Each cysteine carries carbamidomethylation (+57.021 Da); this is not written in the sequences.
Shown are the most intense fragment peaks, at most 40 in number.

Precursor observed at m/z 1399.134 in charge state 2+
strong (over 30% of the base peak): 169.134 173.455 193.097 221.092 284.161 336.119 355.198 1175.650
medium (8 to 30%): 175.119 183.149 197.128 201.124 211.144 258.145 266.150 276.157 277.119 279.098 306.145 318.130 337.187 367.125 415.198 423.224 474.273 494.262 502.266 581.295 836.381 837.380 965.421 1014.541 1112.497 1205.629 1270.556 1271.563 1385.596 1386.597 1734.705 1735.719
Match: GYDLPVSAFLGYEDGTFEN(-nh3)GTSAFEK (prob. 0.40)
Observed mass: 2796.253 Da
Ion assignments: a2 at 193.097; b2 at 221.092; y2-18 at 258.145; internal-PVS-18 at 266.150; y2 at 276.157; internal-PVS at 284.161; internal-SAF at 306.145; b3 at 336.119; internal-PVSA at 355.198; y3 at 423.224; y4 at 494.262; internal-PVSAF at 502.266; y5 at 581.295; y8 at 836.381; y8 13C at 837.380; y9 at 965.421; y10 at 1112.497; y12 at 1270.556; y12 13C at 1271.563; y13 at 1385.596; y13 13C at 1386.597; y16 at 1734.705; y16 13C at 1735.719

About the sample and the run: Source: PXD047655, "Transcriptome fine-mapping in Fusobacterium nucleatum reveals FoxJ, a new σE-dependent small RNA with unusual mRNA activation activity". The sample was prepared from Fusobacterium nucleatum subsp. nucleatum ATCC 23726. The sample: strain: ATCC 23726; material: cells; genome: NZ_CP028109.1. Digested with trypsin. Fragmentation: HCD; instrument: Orbitrap Fusion.